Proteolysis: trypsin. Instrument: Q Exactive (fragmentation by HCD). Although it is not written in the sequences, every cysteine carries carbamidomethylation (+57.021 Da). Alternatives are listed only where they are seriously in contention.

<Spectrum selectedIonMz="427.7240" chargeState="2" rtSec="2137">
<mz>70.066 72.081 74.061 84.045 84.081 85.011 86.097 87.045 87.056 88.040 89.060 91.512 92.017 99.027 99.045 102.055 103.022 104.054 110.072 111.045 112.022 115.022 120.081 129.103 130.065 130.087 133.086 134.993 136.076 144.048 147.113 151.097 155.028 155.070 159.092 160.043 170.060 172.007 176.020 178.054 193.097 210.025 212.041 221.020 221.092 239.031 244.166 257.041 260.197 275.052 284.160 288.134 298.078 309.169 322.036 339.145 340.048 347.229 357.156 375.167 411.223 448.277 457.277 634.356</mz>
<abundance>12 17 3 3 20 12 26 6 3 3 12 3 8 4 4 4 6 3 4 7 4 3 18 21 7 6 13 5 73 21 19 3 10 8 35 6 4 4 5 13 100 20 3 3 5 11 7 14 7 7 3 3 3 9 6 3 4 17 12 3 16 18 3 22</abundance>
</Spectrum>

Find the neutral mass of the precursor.
Multiplying (m/z − 1.00728) by 2 gives a neutral mass of 853.433 Da.

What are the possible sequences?
GYWTSLK
Confidence in the match: near certain

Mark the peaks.
74.061 -> immonium T | 84.081 -> immonium K-NH3 | 86.097 -> immonium L/I | 129.103 -> y1-H2O+ | 130.087 -> y1-NH3+ | 136.076 -> immonium Y | 147.113 -> y1+ | 159.092 -> immonium W | 193.097 -> a2+ | 221.092 -> b2+ | 260.197 -> y2+ | 288.134 -> WT internal | 309.169 -> y5-NH3++ | 347.229 -> y3+ | 357.156 -> WTS-H2O internal | 375.167 -> WTS internal | 448.277 -> y4+ | 634.356 -> y5+

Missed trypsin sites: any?
No missed sites.

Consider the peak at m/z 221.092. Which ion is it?
Peak m/z 221.092 -> b2+: the first 2 residues (GY), charge 1+.